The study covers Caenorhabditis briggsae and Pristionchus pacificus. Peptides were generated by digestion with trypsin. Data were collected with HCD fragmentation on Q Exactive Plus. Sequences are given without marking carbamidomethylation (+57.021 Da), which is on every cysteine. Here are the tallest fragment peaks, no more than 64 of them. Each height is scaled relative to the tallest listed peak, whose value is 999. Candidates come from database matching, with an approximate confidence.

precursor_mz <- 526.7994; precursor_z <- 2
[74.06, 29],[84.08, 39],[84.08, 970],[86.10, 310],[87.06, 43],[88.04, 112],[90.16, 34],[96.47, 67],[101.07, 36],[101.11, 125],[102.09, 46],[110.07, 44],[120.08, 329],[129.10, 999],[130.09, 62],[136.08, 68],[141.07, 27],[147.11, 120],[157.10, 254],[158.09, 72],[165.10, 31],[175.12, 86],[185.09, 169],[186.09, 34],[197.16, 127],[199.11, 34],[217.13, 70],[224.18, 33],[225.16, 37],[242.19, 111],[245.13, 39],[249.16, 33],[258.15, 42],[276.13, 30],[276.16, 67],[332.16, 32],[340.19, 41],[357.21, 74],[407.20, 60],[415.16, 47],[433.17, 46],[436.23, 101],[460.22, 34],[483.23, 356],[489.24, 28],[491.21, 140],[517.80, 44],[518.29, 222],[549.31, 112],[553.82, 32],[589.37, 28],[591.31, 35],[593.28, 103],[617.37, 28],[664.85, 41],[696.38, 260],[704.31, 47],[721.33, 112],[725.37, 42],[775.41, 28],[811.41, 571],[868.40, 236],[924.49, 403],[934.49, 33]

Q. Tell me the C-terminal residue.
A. It is arginine (R).

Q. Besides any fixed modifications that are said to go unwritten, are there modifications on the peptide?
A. No, nothing to report.

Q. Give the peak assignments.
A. 175.12 -> y1, 436.23 -> y3, 549.31 -> y4, 696.38 -> y5, 811.41 -> y6, 924.49 -> y7, 242.19 -> b2, 357.21 -> b3, 617.37 -> b5, 158.09 -> y1-17, 224.18 -> b2-18, 225.16 -> b2-17, 340.19 -> b3-17, 101.11 -> a1, 589.37 -> a5, 517.80 -> precursor-18^2, 518.29 -> precursor-17^2, 84.08 -> immonium K-17, 86.10 -> immonium L/I, 87.06 -> immonium N, 88.04 -> immonium D, 120.08 -> immonium F

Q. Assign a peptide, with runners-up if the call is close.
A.
* KLDFLFNR | very strong
Probably co-isolated: SPFQWMEK [z=2] - 147.11 -> y1, 185.09 -> b2, 276.16 -> y2, 332.16 -> b3, 407.20 -> y3, 460.22 -> b4, 593.28 -> y4, 721.33 -> y5, 868.40 -> y6